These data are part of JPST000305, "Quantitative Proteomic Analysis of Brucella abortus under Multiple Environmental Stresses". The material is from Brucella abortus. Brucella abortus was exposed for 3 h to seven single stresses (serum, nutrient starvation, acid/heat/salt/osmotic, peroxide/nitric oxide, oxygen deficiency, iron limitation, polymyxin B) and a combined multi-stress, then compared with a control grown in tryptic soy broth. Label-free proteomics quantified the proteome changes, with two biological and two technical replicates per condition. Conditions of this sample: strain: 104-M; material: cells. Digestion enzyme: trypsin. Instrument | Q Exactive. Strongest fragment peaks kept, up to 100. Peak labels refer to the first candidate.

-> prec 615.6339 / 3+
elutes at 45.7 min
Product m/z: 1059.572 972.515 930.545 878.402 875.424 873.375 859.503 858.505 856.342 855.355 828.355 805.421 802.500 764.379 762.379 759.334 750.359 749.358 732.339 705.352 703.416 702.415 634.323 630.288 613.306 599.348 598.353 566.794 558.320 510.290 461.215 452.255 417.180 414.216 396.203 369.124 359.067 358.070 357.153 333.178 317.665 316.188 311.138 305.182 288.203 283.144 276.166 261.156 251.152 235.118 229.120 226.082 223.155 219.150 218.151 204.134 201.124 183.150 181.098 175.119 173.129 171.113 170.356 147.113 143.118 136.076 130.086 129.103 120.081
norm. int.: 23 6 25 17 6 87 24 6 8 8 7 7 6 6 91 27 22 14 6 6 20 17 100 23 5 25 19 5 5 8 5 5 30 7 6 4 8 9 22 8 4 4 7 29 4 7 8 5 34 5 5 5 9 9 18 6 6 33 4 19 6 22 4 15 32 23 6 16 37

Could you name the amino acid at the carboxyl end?
That is lysine (K).

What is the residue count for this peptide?
The peptide has 17 residues.

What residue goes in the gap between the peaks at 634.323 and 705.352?
A gap of 71.029 fits alanine (A), residue mass 71.037.

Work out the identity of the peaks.
147.113  y(1) +K
218.151  y(2) +A
333.178  y(3) +D
634.323  y(6) +PGF
317.665  y(6)^2
705.352  y(7) +A
762.379  y(8) +G
972.515  y(10) +PI
251.152  b(2) +HL
414.216  b(3) +Y
630.288  b(5) +TD
759.334  b(6) +E
873.375  b(7) +N
129.103  y(1)-H2O
130.086  y(1)-NH3
201.124  y(2)-NH3
396.203  b(3)-H2O
855.355  b(7)-H2O
856.342  b(7)-NH3
223.155  a(2)
143.118  internal IG-CO
171.113  internal IG
417.180  internal PGFD
120.081  imm(F)
136.076  imm(Y)

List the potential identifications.
HLYTDENPIGAPGFDAK
Match confidence: almost certain

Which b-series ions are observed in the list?
b2, b3, b5, b6 and b7.

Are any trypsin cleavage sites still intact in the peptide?
No missed cleavages.

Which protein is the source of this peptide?
TldD protein, hypothetical (BruAb1_0487, Q57EQ2), residues 110 to 126.

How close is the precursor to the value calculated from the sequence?
Taking 615.6320 as the calculated m/z, the error equals +3.1 ppm.